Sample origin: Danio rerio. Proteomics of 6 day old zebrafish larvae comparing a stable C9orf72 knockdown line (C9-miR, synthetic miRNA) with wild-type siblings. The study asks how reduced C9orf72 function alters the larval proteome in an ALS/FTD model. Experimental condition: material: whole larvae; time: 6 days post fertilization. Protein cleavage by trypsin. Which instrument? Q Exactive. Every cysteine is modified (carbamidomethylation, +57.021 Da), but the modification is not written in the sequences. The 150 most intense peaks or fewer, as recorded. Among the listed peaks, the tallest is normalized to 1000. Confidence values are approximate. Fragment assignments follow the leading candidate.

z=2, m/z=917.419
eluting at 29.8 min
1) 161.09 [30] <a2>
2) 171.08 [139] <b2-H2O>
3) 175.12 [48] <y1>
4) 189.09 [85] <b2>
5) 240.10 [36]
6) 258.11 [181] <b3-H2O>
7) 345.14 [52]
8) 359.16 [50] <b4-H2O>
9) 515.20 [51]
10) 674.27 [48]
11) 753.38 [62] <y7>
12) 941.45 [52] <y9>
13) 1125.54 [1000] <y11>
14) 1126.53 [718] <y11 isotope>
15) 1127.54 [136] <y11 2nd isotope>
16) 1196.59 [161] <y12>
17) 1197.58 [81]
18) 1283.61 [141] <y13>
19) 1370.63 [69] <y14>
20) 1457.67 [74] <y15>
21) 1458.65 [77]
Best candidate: TSSTSSSAPSSTSTSTTTR, very high
Theoretical neutral mass: 1832.8236 Da
Source protein: Keratin 91 (krt91, Q6DHB6)
Position in protein: 423-441
Residues whose order the peaks leave open: T1-S2, S3-T4, P9-S10, S11-T12, S13-T18